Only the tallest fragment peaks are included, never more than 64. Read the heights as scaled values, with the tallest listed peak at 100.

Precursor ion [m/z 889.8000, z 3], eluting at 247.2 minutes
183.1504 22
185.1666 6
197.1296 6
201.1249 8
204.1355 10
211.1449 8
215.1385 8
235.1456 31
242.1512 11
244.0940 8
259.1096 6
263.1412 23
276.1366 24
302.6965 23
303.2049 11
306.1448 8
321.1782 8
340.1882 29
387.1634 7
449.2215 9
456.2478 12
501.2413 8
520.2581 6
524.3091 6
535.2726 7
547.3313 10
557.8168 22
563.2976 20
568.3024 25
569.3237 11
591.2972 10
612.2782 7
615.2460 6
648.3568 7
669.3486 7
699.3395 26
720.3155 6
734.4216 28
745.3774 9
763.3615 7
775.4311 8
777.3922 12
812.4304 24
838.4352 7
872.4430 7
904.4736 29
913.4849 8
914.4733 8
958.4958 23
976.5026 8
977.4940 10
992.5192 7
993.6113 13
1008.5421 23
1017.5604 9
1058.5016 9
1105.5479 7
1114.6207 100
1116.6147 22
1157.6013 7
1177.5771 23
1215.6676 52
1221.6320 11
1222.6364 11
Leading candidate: YVWAATAGGVFQSITPIEIDMIVGK as its M+1 isotope (prob. 70%); alternatively YVWAATAGGVFQ[Deamidated]SITPIEIDMIVGK (prob. 20%)
The extra dalton could be deamidation or an isotope peak.
Protein: Profilin-2 (PFN2, P35080)
Explained peaks (best match):
* 204.1355 = y2
* 235.1456 = a2
* 263.1412 = b2
* 303.2049 = y3
* 340.1882 = internal PIE
* 449.2215 = b3
* 520.2581 = b4
* 547.3313 = y5
* 557.8168 = y10^2+
* 563.2976 = a5
* 568.3024 = internal PIEID
* 591.2972 = b5
* 699.3395 = internal PIEIDM
* 745.3774 = b7-H2O
* 976.5026 = b10
* 1105.5479 = b11-H2O
* 1114.6207 = y10
* 1215.6676 = y11

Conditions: Organism: Homo sapiens. The sample: strain: OVISE; material: cultured cells; genotype: ARID1A mutant with tet-inducible wild-type ARID1A; treatment: doxycycline (ARID1A induction); dose: 1 µg/ml; time: 96 h; medium: RPMI 1640 with 10% fetal calf serum. Digest: trypsin. The peptide ions were fragmented by HCD.